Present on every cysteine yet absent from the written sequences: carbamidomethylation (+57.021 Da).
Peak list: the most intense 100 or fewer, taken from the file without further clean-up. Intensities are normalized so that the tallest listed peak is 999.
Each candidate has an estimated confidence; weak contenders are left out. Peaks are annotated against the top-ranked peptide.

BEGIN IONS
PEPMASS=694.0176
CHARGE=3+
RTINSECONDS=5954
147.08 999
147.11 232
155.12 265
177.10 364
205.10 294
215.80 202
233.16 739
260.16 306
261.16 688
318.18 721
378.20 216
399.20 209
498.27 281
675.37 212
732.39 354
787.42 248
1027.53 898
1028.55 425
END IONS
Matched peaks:
m/z 147.11: y1+
m/z 177.10: int FG-CO
m/z 205.10: int FG
m/z 233.16: a2+
m/z 261.16: b2+
m/z 318.18: b3+
m/z 399.20: int PPGF
m/z 675.37: y6+
m/z 732.39: y7+
m/z 787.42: b8+
Leading candidate: LFGAPPGFVGFEEGGQLTEK
Match confidence: strong
Lower-ranked matches: none
Mods: none; Elemental formula: C97H142N22O29; Calculated mass: 2079.0313 Da; Precursor mass error: -0.2 ppm; Cleavages seen: 6 of 19; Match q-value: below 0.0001; Neutral mass: 2079.031 Da

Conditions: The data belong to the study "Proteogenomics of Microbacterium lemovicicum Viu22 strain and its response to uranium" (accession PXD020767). The origin of the sample is Microbacterium sp. LEw-1055. Sample conditions: strain: Viu22. The proteins underwent trypsin digestion. Data were collected on Q Exactive HF.